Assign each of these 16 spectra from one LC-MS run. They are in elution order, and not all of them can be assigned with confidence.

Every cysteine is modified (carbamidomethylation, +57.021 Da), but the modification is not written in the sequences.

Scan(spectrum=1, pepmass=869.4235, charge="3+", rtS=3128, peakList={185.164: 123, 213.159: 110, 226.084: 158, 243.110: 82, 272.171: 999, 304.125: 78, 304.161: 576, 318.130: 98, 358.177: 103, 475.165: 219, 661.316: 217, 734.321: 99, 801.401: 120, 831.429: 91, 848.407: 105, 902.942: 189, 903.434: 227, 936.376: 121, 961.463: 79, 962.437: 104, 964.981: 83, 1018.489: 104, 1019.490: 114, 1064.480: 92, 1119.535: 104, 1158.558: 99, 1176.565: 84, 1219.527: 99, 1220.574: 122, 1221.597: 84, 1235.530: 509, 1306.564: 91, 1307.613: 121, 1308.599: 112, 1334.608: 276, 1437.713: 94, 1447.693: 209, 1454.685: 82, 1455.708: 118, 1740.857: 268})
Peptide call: VKDTEEVPM[+15.9949]ILVGNKCDLEDER with an M+1 precursor
Probability correct: 90%
Chemical formula: C108H181N29O41S2 | Bond coverage: 8 of 21 | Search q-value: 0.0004 | Order not fixed by the main ion series: V1-V7, P8-I10, G13-N14, C16-D17, L18-D20, E21-R22
Interpreted peaks: y2 = 304.161, y10 = 1235.530, y11 = 1334.608, y15-64 = 1740.857, int. DTEE = 475.165, y5 = 661.316, y12 = 1447.693, y15^2 = 902.942, y7 = 936.376, b7 = 801.401, b10 = 1158.558, y8 = 1064.480

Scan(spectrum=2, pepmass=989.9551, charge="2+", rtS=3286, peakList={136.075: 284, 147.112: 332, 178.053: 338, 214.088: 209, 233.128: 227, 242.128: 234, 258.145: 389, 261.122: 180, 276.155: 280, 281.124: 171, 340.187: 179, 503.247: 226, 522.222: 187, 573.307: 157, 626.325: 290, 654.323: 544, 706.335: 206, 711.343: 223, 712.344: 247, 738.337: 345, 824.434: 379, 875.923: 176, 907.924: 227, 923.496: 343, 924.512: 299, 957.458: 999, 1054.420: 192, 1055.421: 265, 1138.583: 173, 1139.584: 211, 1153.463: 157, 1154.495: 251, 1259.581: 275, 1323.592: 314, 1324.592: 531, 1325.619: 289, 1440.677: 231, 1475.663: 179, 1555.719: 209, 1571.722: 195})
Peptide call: YPIEHGIITDWDDM[+15.9949]EK with an M+1 precursor
Probability correct: 85%
Next best: YPIEHGIITDW[+15.9949]DDMEK with an M+1 precursor - 15%
The peaks do not settle the modification site.
Chemical formula: C88H128N20O30S | Bond coverage: 9 of 15 | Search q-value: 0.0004 | Order not fixed by the main ion series: I3-E4, H5-I8, T9-D10, W11-D12
Interpreted peaks, assuming the first: b11-18^2 = 654.323, y2-18 = 258.145, y12^2 = 738.337, b8 = 923.496, y1 = 147.112, immonium Y = 136.075, y2 = 276.155, b12 = 1440.677, a2 = 233.128, y15^2 = 907.924, b4 = 503.247, b10 = 1139.584, b13 = 1555.719, b2 = 261.122, int. PIE = 340.187, y12 = 1475.663

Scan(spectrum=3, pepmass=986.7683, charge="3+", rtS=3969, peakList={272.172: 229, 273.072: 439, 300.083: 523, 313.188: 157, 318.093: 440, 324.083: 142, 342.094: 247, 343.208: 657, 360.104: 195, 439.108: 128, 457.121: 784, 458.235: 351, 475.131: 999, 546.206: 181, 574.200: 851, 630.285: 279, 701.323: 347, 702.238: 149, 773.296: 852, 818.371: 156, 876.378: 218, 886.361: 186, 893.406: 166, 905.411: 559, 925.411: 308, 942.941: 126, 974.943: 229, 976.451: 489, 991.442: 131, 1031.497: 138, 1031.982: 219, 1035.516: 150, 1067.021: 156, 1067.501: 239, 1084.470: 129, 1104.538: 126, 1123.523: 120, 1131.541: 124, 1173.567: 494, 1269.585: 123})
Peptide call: CDDELAALVVDNGSSM[+15.9949]CKAGFAGDDAPR with an M+1 precursor
Probability correct: 80%
Next best: CDDELAALVVDN[+0.9840]GSSM[+15.9949]CKAGFAGDDAPR - 10%
Either deamidation, or the instrument picked a heavier isotope.
Interpreted peaks, assuming the first: y3 = 343.208, y9 = 905.411, y10 = 976.451, y4 = 458.235, y7 = 701.323, y6 = 630.285, int. DDE-18 = 342.094, y2 = 272.172, int. DDE = 360.104, y11 = 1104.538

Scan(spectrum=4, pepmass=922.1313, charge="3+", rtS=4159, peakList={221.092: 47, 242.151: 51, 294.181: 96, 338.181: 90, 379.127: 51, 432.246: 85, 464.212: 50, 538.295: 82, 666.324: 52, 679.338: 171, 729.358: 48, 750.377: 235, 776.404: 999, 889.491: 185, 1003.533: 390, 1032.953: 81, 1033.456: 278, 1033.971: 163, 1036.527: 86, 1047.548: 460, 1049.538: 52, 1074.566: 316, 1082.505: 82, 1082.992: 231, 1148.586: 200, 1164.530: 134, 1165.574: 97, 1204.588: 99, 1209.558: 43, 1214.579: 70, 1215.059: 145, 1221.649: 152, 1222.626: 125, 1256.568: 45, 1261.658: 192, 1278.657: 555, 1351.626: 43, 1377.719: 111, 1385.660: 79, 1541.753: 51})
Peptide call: KYGDTTKELEGYVGFANLPNQVYR with an M+2 precursor
Probability correct: 90%
Chemical formula: C125H188N32O39 | Bond coverage: 11 of 23 | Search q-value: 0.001 | Order not fixed by the main ion series: K1-D4, T5-L9, G11-Y12, P19-V22, Y23-R24
Interpreted peaks: y6 = 776.404, y11 = 1278.657, y8 = 1003.533, y9 = 1074.566, y7 = 889.491, y10 = 1221.649, y12 = 1377.719, b11-18 = 1204.588, b10 = 1165.574, y2 = 338.181, b9 = 1036.527, b12 = 1385.660, b14 = 1541.753, b4 = 464.212, int. YG = 221.092

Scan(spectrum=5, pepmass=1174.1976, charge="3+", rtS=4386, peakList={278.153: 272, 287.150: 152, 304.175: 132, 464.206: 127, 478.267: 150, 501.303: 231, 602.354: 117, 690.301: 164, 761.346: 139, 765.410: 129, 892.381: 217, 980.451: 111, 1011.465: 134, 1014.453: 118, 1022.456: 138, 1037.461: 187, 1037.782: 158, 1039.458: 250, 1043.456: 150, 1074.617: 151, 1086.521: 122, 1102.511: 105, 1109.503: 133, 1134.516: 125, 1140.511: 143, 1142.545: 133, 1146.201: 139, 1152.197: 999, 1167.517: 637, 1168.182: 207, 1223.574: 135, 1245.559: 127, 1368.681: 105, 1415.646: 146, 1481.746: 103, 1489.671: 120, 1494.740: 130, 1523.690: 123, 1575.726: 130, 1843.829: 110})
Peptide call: FRCPEAMFQPSFLGM[+15.9949]ESAGIHETTYHSIMK with an M+2 precursor
Probability correct: 85%
Chemical formula: C155H232N40O46S4 | Bond coverage: 9 of 29 | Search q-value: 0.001 | Order not fixed by the main ion series: F1-R2, P4-E5, P10-H26, S27-I28, M29-K30
Interpreted peaks: parent-64^3 = 1152.197, b9 = 1167.517, y2 = 278.153, b8 = 1039.458, b7 = 892.381, b5 = 690.301, b2-17 = 287.150, y4 = 478.267, b18-17^2 = 1043.456, b6 = 761.346, b2 = 304.175, b3 = 464.206

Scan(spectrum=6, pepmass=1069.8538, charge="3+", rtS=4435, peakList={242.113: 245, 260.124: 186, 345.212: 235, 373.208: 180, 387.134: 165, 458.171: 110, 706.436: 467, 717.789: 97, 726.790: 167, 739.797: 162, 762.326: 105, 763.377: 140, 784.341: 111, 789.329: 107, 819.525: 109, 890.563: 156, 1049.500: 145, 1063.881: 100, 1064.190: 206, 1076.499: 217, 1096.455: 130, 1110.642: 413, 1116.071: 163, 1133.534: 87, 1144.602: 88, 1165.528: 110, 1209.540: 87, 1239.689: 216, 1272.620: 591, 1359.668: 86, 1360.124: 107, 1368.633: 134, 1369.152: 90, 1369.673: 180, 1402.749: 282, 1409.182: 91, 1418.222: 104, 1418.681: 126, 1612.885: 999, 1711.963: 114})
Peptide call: no peptide assigned

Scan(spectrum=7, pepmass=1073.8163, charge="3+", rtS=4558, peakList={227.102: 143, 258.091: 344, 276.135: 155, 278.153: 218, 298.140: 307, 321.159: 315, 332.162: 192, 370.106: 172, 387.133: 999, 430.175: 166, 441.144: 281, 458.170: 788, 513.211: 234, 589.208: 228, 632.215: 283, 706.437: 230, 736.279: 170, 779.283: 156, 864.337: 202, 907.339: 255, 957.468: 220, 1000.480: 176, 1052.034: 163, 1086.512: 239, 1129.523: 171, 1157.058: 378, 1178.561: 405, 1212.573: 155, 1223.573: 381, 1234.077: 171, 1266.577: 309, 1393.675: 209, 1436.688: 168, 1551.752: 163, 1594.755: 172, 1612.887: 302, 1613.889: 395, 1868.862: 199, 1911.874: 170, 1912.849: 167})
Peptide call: none found

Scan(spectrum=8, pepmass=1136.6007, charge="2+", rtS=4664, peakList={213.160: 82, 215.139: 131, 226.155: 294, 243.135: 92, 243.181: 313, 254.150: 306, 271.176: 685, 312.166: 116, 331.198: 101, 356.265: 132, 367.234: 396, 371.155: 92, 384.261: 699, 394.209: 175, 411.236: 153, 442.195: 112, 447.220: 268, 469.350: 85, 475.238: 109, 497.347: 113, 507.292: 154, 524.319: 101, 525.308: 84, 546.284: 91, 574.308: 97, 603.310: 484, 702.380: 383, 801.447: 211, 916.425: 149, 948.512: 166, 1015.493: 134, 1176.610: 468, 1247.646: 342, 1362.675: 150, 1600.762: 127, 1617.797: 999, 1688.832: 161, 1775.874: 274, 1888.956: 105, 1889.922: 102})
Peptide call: K[+43.0058]VIISAPSADAPMFVVGVNEGK
Probability correct: 90%
Chemical formula: C101H166N26O31S | Bond coverage: 14 of 21 | Order not fixed by the main ion series: K1-V2, P7-A9, P12-M13, N19-K22
Interpreted peaks: y16 = 1617.797, b3 = 384.261, b2 = 271.176, y6 = 603.310, y11 = 1176.610, b3-17 = 367.234, y7 = 702.380, y12 = 1247.646, a2 = 243.181, b2-17 = 254.150, y18 = 1775.874, y4 = 447.220, y8 = 801.447, y9 = 948.512, y17 = 1688.832, y13 = 1362.675, a3 = 356.265, y16-17 = 1600.762, b4 = 497.347, int. PSADA = 442.195, int. PMFV = 475.238, y19 = 1888.956, int. PMFVV = 574.308, int. PSAD = 371.155, y5 = 546.284, a4 = 469.350, int. VI = 213.160

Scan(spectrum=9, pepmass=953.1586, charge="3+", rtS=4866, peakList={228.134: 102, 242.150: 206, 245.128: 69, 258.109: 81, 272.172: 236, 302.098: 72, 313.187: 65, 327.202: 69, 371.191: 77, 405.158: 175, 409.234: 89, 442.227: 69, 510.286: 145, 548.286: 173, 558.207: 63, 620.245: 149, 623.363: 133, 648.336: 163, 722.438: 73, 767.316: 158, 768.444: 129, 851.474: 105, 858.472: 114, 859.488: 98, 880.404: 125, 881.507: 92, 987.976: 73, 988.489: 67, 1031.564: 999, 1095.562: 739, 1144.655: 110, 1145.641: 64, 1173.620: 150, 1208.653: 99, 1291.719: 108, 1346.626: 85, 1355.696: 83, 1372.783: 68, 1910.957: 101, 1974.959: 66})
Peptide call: ALGAELNVLPFCSQFIPM[+15.9949]EVITHPR with an M+2 precursor
Probability correct: 98%
Chemical formula: C129H203N33O36S2 | Bond coverage: 13 of 24 | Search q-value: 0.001 | Order not fixed by the main ion series: A1-G3, L6-L9, P10-Q14, P17-M18, P24-R25
Interpreted peaks: y9-64 = 1031.564, y9 = 1095.562, y2 = 272.172, b3 = 242.150, int. PFC = 405.158, y9^2 = 548.286, int. PFCSQF = 767.316, int. PFCSQ = 620.245, y4 = 510.286, y5 = 623.363, y10-64 = 1144.655, y11-64 = 1291.719, y7 = 851.474, int. LN = 228.134, y16-64 = 1910.957, y10 = 1208.653, b9 = 881.507, y3 = 409.234, y11 = 1355.696, int. GAE = 258.109, int. LGAE = 371.191, y16^2 = 987.976, y6 = 722.438, b5 = 442.227, int. LNV = 327.202, int. PF = 245.128, y16 = 1974.959, b4 = 313.187

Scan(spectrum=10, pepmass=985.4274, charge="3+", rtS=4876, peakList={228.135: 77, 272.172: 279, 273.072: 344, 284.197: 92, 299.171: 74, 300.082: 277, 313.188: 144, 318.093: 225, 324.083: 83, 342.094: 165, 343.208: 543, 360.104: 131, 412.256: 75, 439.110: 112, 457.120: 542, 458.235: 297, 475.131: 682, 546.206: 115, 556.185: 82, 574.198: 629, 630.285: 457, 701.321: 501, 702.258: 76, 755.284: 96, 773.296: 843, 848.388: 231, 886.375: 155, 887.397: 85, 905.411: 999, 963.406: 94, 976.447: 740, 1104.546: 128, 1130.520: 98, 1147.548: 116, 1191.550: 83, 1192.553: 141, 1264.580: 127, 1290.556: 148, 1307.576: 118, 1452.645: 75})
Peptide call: CDEDVAALVIDNGSGMCK[+43.0058]AGFAGDDAPR
Probability correct: 40%
Interpreted peaks: y9 = 905.411, y10 = 976.447, y3 = 343.208, y7 = 701.321, y6 = 630.285, y4 = 458.235, y2 = 272.172, y8 = 848.388, int. DED-18 = 342.094, y12-17 = 1290.556, int. DED = 360.104, y12 = 1307.576, y11 = 1147.548, y11-17 = 1130.520, int. ALV = 284.197, y9-18 = 887.397

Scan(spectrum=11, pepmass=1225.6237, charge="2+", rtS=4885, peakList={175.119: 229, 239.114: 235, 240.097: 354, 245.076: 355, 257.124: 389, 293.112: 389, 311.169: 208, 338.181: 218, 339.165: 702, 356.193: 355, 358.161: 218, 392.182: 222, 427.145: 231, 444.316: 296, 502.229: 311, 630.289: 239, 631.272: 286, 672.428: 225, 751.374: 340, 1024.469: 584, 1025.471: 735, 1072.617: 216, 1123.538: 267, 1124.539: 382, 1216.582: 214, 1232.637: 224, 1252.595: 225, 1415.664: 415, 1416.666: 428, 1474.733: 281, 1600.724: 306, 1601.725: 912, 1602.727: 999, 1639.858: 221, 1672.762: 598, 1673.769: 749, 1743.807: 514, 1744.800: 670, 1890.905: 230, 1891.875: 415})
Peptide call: QQVYEVDLNQCGPM[+15.9949]VLDALIK with an M+1 precursor
Probability correct: 90%
Chemical formula: C106H173N27O35S2 | Bond coverage: 7 of 20 | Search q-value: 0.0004 | Order not fixed by the main ion series: Y4-L8, N9-Q10, G12-V15, L16-D17, A18-K21
Interpreted peaks: b3-17 = 339.165, b2 = 257.124, b3 = 356.193, b2-17 = 240.097, b4-17 = 502.229, y4 = 444.316, b5-17 = 631.272, y13 = 1474.733, b5-18 = 630.289, b2-18 = 239.114, y6 = 672.428, y11 = 1232.637, int. VYE = 392.182, b3-18 = 338.181, y10 = 1072.617, parent-17^2 = 1216.582

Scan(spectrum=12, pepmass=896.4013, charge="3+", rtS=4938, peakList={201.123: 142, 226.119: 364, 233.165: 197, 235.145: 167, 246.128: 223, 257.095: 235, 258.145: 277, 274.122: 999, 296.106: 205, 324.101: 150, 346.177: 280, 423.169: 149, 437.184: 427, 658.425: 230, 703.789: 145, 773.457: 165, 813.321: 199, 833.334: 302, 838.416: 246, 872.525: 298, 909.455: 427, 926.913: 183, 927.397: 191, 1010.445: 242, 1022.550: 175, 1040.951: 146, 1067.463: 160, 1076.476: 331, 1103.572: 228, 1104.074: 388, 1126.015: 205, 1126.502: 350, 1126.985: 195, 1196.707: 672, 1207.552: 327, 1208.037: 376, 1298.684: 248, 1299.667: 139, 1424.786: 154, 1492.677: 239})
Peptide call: LCYVALDFEQEMQIASTSSSLEK and a calcium ion in place of two protons (+37.947 Da), position not fixed by the fragments
Probability correct: 40%
Interpreted peaks: b2 = 274.122, y9 = 909.455, b3 = 437.184, y19^2 = 1076.476, y21^2 = 1207.552, y2-18 = 258.145, y8 = 838.416, a2 = 246.128, y20^2 = 1126.015, y16^2 = 926.913, y10 = 1022.550, y19-18^2 = 1067.463, int. CYV = 423.169, y18^2 = 1040.951

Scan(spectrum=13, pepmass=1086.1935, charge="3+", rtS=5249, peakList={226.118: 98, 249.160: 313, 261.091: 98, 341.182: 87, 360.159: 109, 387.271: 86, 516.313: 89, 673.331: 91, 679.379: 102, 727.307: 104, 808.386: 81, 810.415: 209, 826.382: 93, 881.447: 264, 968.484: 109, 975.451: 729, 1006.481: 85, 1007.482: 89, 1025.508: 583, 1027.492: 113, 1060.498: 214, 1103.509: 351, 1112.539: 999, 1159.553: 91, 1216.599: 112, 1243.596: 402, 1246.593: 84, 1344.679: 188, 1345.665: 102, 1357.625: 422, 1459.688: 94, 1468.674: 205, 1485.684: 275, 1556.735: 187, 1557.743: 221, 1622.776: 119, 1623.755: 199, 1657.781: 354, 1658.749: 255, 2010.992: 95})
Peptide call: EMVFGYVYAVSGPVVTAQNMSGSAMYELVR with an M+1 precursor
Probability correct: 98%
Chemical formula: C145H223N35O44S3 | Bond coverage: 20 of 29 | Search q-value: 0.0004 | Order not fixed by the main ion series: E1-M2, F4-Y6, Y8-A9, G12-V15, L28-R30
Interpreted peaks: y10 = 1112.539, y9 = 1025.508, y12 = 1357.625, y11 = 1243.596, y15 = 1657.781, y13 = 1485.684, y7 = 881.447, y14 isotope = 1557.743, b9 = 1060.498, y6 = 810.415, y13-17 = 1468.674, y14 = 1556.735, y8 = 968.484, b3 = 360.159, b6 = 727.307, y5 = 679.379, b2 = 261.091, b7 = 826.382, b10 = 1159.553, y4 = 516.313, int. VSGP = 341.182, y3 = 387.271, b11 = 1246.593

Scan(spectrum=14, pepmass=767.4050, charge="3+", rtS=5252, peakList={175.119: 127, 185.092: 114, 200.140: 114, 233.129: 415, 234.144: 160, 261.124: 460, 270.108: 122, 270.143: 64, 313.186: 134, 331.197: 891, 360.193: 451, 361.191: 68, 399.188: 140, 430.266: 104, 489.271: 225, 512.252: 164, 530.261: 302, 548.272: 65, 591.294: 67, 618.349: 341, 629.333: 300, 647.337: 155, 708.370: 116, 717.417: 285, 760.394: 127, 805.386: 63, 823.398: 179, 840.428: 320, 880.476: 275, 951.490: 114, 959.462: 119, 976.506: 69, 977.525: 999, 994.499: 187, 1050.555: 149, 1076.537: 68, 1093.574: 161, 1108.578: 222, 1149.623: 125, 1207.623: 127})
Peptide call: LGFGSFVDK[+43.0058]VVMPYVSTVPSK
Probability correct: 90%
Chemical formula: C107H166N24O30S | Bond coverage: 12 of 20 | Order not fixed by the main ion series: L1-V7, S16-T17, S20-K21
Interpreted peaks: y9 = 977.525, y3 = 331.197, int. PY = 261.124, int. PYV = 360.193, int. PY-28 = 233.129, y6 = 618.349, y7 = 717.417, y8 = 880.476, y9^2 = 489.271, y10 = 1108.578, b9 = 994.499, b8 = 823.398, b10 = 1093.574, y2 = 234.144, int. PYVSTV = 647.337, y3-18 = 313.186, y11 = 1207.623, b7 = 708.370, int. PS = 185.092, y4 = 430.266, b9-18 = 976.506, b10-17 = 1076.537, b6-18 = 591.294, int. PYVST = 548.272, b8-18 = 805.386

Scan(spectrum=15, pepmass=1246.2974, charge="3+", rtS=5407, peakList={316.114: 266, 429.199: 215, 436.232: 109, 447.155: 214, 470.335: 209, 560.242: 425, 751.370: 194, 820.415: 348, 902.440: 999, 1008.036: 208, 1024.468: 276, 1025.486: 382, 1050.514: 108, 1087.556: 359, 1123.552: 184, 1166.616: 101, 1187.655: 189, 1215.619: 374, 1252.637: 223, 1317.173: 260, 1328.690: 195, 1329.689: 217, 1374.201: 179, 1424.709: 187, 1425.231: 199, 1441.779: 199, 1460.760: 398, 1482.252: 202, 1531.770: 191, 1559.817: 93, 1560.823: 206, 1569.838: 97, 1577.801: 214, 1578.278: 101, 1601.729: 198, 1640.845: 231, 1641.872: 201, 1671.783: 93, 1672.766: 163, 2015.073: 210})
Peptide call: IMAEDIVDTN[+0.9840]GAGDAFVGGFLAQLIQGKPLEECVR with an M+2 precursor
Probability correct: 90%
Chemical formula: C163H260N42O54S2 | Bond coverage: 14 of 34 | Order not fixed by the main ion series: I1-D5, N10-A12, G13-D14, A15-V17, G18-A22, G27-K28, P29-R35
Interpreted peaks: y7 = 902.440, b5 = 560.242, y10 = 1215.619, y9 = 1087.556, int. AED = 316.114, y23^2 = 1252.637, y11 isotope = 1329.689, int. AEDI = 429.199, b31-18^2 = 1577.801, int. MAED = 447.155, y18 = 2015.073, y18^2 = 1008.036, y28^2 = 1482.252, y12 = 1441.779, y11 = 1328.690, y29^2 = 1531.770, y27^2 = 1424.709, y26^2 = 1374.201, y21^2 = 1166.616, b31-17^2 = 1578.278, y13 = 1569.838

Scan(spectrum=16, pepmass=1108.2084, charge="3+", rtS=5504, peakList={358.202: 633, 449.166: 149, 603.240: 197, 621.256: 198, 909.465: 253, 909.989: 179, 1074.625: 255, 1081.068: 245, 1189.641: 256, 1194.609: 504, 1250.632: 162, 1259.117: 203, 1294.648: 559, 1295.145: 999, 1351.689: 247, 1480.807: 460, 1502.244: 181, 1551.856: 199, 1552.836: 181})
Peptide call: TAFDDAIAELDN[+0.9840]LDEHAYKDSTLIMQLLR
Probability correct: 55%
Interpreted peaks: y22^2 = 1295.145, y12 = 1480.807, y10 = 1189.641, y9 = 1074.625, y15^2 = 909.465, y23^2 = 1351.689, y18^2 = 1081.068, y13 = 1551.856, b6 = 621.256, b6-18 = 603.240, y26^2 = 1502.244, y21-18^2 = 1250.632, int. AFDD = 449.166

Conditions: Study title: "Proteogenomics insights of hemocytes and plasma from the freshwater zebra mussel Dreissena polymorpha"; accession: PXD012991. In terms of species, the sample is from Dreissena polymorpha. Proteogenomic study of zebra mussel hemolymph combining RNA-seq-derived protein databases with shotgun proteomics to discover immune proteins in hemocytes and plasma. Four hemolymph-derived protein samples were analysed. enzyme=trypsin. Mass spectrometer: Q Exactive.